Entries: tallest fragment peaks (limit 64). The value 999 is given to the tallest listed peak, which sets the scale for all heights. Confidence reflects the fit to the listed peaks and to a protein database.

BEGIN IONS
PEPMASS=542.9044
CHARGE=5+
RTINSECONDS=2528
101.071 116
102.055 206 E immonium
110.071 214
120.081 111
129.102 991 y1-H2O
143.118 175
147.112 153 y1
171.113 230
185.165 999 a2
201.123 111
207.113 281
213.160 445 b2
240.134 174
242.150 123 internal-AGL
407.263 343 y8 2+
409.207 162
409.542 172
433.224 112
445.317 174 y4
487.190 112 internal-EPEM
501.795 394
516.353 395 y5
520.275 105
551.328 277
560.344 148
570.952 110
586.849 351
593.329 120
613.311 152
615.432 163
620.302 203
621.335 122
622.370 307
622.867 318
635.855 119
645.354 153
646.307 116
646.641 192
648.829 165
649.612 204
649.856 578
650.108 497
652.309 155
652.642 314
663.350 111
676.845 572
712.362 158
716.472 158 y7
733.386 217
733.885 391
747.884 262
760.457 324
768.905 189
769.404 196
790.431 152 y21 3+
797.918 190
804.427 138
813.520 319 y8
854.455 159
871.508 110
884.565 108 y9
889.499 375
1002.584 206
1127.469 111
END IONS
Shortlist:
1. LVEPEMMERIEKEIVAPTVAGLKK, strong
Mods: none | Chemical formula: C120H208N30O36S2 | Monoisotopic mass: 2709.4809 Da | Error: +1.7 ppm | Bonds covered: 8 of 23 | Stretches of unproven order: L1-V2, P4-V15, T18-V19, G21-K23

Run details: Sample source (organism): Akkermansia muciniphila ATCC BAA-835. Sample conditions: strain: MucT (ATCC BAA-835); material: cells; medium: basal medium; treatment: vehicle control; time: 12 h. The digest was prepared with trypsin. MS/MS on Orbitrap Exploris 480, fragmentation by HCD.